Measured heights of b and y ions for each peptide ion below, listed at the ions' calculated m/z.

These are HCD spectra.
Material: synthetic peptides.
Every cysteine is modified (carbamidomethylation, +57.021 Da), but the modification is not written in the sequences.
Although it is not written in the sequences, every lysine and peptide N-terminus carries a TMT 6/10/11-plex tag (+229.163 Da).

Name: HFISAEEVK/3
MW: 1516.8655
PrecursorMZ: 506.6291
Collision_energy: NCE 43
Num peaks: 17
184.118 60 b1 2+
257.652 80 b2 2+
314.194 20 b3 2+
357.710 100 b4 2+
367.229 999 b1
376.276 709 y1
393.229 30 b5 2+
475.344 360 y2
514.298 559 b2
604.387 170 y3
627.382 120 b3
714.414 90 b4
733.429 60 y4
785.451 30 b5
804.466 20 y5
891.498 30 y6
914.493 20 b6

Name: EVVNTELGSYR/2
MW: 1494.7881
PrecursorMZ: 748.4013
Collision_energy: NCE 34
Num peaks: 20
175.119 519 y1
338.182 110 y2
359.213 999 b1
425.214 80 y3
458.281 749 b2
482.236 140 y4
557.350 490 b3
595.320 639 y5
671.393 370 b4
724.362 120 y6
772.440 280 b5
825.410 200 y7
901.483 849 b6
939.453 430 y8
1014.567 310 b7
1038.521 609 y9
1071.588 210 b8
1137.590 659 y10
1158.620 150 b9
1321.684 140 b10

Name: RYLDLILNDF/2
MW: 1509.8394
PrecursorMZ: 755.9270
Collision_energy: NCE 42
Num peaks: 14
166.086 103 y1
281.113 88 y2
386.271 103 b1
445.768 308 b5 2+
502.311 176 b6 2+
549.335 15 b2
558.853 29 b7 2+
615.874 29 b8 2+
621.324 15 y5
662.419 44 b3
673.388 59 b9 2+
777.446 999 b4
890.530 426 b5
1003.614 176 b6